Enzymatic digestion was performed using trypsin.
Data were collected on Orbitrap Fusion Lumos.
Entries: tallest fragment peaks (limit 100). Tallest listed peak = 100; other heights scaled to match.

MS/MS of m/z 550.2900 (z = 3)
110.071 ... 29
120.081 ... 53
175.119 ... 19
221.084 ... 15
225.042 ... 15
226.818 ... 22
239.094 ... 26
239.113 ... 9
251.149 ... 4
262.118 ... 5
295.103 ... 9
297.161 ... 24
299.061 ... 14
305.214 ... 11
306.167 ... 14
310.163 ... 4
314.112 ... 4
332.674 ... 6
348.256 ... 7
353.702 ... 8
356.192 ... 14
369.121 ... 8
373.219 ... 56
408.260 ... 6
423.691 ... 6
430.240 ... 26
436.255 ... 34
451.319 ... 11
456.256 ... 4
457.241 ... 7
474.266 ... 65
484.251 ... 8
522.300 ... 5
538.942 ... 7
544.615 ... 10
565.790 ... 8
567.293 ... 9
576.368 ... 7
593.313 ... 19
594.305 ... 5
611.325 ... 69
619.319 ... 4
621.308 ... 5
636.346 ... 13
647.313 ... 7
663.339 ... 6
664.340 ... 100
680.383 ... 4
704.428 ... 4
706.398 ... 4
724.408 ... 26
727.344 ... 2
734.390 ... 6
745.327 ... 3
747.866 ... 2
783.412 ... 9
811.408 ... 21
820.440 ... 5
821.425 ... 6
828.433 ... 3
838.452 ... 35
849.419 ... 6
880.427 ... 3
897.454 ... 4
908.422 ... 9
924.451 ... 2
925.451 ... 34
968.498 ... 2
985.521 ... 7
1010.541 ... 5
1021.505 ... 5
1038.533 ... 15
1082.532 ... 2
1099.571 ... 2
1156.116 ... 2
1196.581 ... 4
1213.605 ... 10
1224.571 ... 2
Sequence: [TMTpro]-MNNFNLHTPTR (confidence 99%)
Mods: a TMTpro tag on the N-terminus
Chemical formula: C65[13C]7H114N20[15N]2O20S
Theoretical neutral mass: 1647.8476 Da
Share of listed intensity explained: 75%
Bond coverage: 9 of 10
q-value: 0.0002
Neutral mass: 1647.848 Da
Residues the ladder does not order: P9-T10
Fragment assignments: 110.071 -> immonium H, 120.081 -> immonium F, 175.119 -> y(1), 239.113 -> int. HT, 251.149 -> int. LH, 262.118 -> int. NF, 297.161 -> y(5)-H2O(2+), 305.214 -> tag ion, 306.167 -> y(5)(2+), 353.702 -> y(6)-H2O(2+), 356.192 -> y(3)-NH3, 373.219 -> y(3), 408.260 -> a(1), 436.255 -> b(1), 456.256 -> y(4)-H2O, 457.241 -> y(4)-NH3, 474.266 -> y(4), 522.300 -> a(2), 544.615 -> parent-NH3(3+), 593.313 -> y(5)-H2O, 611.325 -> y(5), 636.346 -> a(3), 647.313 -> b(3)-NH3, 664.340 -> b(3), 706.398 -> y(6)-H2O, 724.408 -> y(6), 783.412 -> a(4), 811.408 -> b(4), 820.440 -> y(7)-H2O, 821.425 -> y(7)-NH3, 838.452 -> y(7), 897.454 -> a(5), 908.422 -> b(5)-NH3, 925.451 -> b(5), 968.498 -> y(8)-NH3, 985.521 -> y(8), 1010.541 -> a(6), 1021.505 -> b(6)-NH3, 1038.533 -> b(6), 1082.532 -> y(9)-NH3, 1099.571 -> y(9), 1196.581 -> y(10)-NH3, 1213.605 -> y(10)